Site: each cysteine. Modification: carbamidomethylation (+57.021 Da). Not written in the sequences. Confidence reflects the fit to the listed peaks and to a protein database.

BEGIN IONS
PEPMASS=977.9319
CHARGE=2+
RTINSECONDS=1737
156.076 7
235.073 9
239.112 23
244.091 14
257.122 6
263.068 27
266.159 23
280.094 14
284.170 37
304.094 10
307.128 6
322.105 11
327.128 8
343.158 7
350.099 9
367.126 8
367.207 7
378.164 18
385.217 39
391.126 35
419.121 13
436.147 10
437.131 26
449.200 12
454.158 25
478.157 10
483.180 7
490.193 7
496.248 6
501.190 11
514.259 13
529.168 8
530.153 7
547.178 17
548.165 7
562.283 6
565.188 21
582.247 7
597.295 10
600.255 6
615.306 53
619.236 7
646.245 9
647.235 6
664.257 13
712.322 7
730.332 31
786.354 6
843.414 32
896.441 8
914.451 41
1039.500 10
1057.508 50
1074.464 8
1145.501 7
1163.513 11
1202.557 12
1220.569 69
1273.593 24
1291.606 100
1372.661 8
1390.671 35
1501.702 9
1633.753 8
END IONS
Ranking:
- SSM[Oxidation]DQVAYE[Methyl]ALDTETHK - 0.90
Modified residues: oxidation on M3 and methylation on E9; Chemical formula: C81H127N21O33S; Precursor error: -6.8 ppm; Explained intensity: 86%; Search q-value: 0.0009; Protein match: Lipid/polyisoprenoid-binding YceI-like domain-containing protein (Fjoh_1781, A5FJ05); Residues: 86-102; Neutral mass: 1953.849 Da; Residues the ladder does not order: S1-M3, H16-K17
Annotation: int SM[Oxidation] at 235.073, int TH at 239.112, int DQ at 244.091, int M[Oxidation]D at 263.068, y2-H2O+ at 266.159, y2+ at 284.170, b3-H2O+ at 304.094, int YE[Methyl] at 307.128, b3+ at 322.105, int DQV at 343.158, int SM[Oxidation]D at 350.099, y3-H2O+ at 367.207, int AYE[Methyl] at 378.164, y3+ at 385.217, int M[Oxidation]DQ at 391.126, b4-H2O+ at 419.121, b4+ at 437.131, int AYE[Methyl]A at 449.200, int SM[Oxidation]DQ at 478.157, int M[Oxidation]DQV at 490.193, y4-H2O+ at 496.248, b5-CH4SO+ at 501.190, y4+ at 514.259, b5-H2O+ at 547.178, b5-NH3+ at 548.165, b5+ at 565.188, y5-H2O+ at 597.295, b6-CH4SO+ at 600.255, y5+ at 615.306, b6-H2O+ at 646.245, b6-NH3+ at 647.235, b6+ at 664.257, y6-H2O+ at 712.322, y6+ at 730.332, y7+ at 843.414, y8-H2O+ at 896.441, y8+ at 914.451, y9-H2O+ at 1039.500, y9+ at 1057.508, y10-H2O+ at 1202.557, y10+ at 1220.569, y11-H2O+ at 1273.593, y11+ at 1291.606, y12-H2O+ at 1372.661, y12+ at 1390.671, y13-NH3+ at 1501.702, y14+ at 1633.753

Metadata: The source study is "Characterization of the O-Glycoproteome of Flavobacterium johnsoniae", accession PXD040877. Sample organism: Flavobacterium johnsoniae UW101. Digested with trypsin. Acquisition instrument: Orbitrap Fusion Lumos.